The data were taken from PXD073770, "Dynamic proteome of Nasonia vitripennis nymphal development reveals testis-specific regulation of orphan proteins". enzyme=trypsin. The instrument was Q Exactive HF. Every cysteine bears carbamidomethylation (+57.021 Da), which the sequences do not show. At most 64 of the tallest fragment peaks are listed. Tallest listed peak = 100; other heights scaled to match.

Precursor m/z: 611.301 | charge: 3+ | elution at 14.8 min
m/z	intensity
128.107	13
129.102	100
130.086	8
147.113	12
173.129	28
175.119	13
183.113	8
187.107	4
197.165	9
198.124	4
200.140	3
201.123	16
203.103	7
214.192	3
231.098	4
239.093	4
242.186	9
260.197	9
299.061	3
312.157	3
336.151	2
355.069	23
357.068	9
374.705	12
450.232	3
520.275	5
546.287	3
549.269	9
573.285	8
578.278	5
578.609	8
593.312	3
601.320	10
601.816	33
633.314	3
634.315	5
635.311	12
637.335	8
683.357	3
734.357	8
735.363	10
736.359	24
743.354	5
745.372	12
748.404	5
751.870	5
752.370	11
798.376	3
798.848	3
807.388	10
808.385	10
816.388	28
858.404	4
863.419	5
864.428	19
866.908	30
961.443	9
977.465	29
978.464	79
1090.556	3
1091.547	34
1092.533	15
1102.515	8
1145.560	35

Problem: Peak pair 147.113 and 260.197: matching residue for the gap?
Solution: The separation is 113.084, consistent with leucine or isoleucine (L/I) at residue mass 113.084.

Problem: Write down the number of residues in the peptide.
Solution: 16 residues in total.

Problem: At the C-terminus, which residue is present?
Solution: K, that is, lysine.

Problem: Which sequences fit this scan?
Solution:
1) VTENDKPNADAKCEIK | secure

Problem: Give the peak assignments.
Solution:
- y1, 147.113
- y2, 260.197
- y4, 549.269
- y6, 748.404
- y6^2+, 374.705
- y7, 863.419
- y10, 1145.560
- y10^2+, 573.285
- y11^2+, 637.335
- y13^2+, 751.870
- y14^2+, 816.388
- y15^2+, 866.908
- y15^3+, 578.278
- b2, 201.123
- y1-H2O, 129.102
- y1-NH3, 130.086
- y2-H2O, 242.186
- y13-NH3^2+, 743.354
- y14-H2O^2+, 807.388
- y15-NH3^2+, 858.404
- b2-H2O, 183.113
- b3-H2O, 312.157
- b12-H2O^2+, 633.314
- a2, 173.129
- y15^3+ 13C, 578.609